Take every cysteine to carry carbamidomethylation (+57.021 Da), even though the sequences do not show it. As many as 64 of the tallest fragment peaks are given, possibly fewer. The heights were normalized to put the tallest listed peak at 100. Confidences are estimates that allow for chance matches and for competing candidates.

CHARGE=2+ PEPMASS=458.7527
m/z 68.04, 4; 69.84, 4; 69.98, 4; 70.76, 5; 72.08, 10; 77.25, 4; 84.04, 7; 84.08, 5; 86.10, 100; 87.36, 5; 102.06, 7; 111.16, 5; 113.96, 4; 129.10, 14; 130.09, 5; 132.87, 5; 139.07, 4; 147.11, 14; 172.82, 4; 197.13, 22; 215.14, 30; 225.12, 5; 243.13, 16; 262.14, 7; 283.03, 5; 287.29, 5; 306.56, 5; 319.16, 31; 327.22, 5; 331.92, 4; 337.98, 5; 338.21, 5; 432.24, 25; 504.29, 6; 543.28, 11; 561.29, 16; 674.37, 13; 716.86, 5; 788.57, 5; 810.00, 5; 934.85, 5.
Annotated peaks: 86.10 imm. L/I, 319.16 y3, 215.14 a2, 432.24 y4, 243.13 b2, 561.29 y5, 129.10 y1-H2O, 147.11 y1, 674.37 y6, 543.28 y5-H2O, 262.14 y2, 102.06 a1, 84.04 imm. E-H2O, 225.12 b2-H2O, 84.08 imm. K-NH3, 338.21 b3-H2O, 130.09 y1-NH3
Assignment: ELLELGDK - 0.99
Mods: none
Calculated monoisotopic mass: 915.4913 Da
Precursor mass error: -0.5 ppm
Matched intensity: 70%
Bond coverage: 6 of 7
Residues the ladder does not order: E1-L2

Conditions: The sample derives from Sparus aurata. Recorded for this sample: material: liver; trial: net handling; time: 45 days. The digestion used trypsin. Analysis was carried out on Q Exactive.